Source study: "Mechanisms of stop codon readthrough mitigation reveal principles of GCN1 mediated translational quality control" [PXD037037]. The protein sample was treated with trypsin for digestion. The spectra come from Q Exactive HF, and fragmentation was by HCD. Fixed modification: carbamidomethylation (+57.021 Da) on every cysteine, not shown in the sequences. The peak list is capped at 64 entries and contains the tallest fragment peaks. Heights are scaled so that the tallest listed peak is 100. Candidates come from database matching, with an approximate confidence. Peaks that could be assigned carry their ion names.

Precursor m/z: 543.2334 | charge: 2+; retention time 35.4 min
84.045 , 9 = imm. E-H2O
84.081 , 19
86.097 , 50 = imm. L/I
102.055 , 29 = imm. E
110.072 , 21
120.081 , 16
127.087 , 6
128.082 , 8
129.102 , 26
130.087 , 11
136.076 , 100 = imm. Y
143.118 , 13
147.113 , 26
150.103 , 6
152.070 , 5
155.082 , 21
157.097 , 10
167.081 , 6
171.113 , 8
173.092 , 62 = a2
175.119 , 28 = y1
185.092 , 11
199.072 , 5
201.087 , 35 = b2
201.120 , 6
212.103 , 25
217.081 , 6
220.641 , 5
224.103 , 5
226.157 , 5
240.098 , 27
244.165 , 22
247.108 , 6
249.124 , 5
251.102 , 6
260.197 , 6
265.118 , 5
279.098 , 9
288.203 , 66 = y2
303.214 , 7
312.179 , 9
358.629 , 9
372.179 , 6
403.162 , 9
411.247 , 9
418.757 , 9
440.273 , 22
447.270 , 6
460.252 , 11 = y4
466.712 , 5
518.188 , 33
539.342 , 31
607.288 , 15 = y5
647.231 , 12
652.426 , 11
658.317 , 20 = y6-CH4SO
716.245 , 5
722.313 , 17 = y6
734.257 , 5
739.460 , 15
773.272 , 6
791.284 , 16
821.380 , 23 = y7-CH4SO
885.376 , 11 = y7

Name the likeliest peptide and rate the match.
AEYDM(+15.99)GDIR
How sure: 99%
Could also be: -

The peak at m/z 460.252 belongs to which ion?
m/z 460.252 represents y4, namely the last 4 residues (GDIR), charge 1+.

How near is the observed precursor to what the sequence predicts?
Theoretical m/z = 543.2320, thus error = +2.5 ppm.